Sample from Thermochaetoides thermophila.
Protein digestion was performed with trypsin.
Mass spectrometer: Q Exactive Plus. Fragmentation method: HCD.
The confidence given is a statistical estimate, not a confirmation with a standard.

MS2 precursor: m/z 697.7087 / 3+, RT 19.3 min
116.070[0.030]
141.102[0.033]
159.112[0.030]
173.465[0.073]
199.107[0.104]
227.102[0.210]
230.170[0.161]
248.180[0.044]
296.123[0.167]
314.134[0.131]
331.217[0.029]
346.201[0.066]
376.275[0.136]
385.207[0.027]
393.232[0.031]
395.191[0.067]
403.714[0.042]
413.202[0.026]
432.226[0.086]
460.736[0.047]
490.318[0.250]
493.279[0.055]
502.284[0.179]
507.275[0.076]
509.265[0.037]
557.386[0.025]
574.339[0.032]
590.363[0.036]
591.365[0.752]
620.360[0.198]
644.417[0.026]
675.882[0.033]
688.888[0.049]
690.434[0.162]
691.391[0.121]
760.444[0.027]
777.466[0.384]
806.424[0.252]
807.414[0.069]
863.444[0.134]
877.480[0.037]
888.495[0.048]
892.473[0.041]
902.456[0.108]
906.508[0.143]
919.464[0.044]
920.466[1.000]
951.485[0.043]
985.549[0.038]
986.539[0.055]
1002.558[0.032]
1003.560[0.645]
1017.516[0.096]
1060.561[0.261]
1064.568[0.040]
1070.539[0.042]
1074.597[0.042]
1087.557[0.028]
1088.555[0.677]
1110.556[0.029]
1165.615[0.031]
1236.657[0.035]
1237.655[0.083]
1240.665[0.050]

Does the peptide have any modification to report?
Affirmative: a TMT 6/10/11-plex tag on the N-terminus, deamidation on N5 and a TMT 6/10/11-plex tag on K16.

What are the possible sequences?
- [TMT6plex]-YNLAN[Deamidated]GGPAPESVTNK[TMT6plex] (0.99)

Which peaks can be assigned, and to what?
376.275 [y1] | 490.318 [y2] | 591.365 [y3] | 690.434 [y4] | 777.466 [y5] | 906.508 [y6] | 1003.560 [y7] | 502.284 [y7 2+] | 1074.597 [y8] | 393.232 [b1] | 507.275 [b2] | 620.360 [b3] | 691.391 [b4] | 806.424 [b5] | 863.444 [b6] | 920.466 [b7] | 1017.516 [b8] | 1088.555 [b9] | 574.339 [y3-NH3] | 760.444 [y5-NH3] | 888.495 [y6-H2O] | 985.549 [y7-H2O] | 986.539 [y7-NH3] | 493.279 [y7-H2O 2+] | 902.456 [b7-H2O] | 1070.539 [b9-H2O] | 892.473 [a7] | 1060.561 [a9] | 199.107 [internal PE-CO] | 227.102 [internal PE] | 296.123 [internal PES-H2O] | 314.134 [internal PES] | 395.191 [internal PAPE] | 413.202 [internal PESV] | 230.170 [cleaved tag]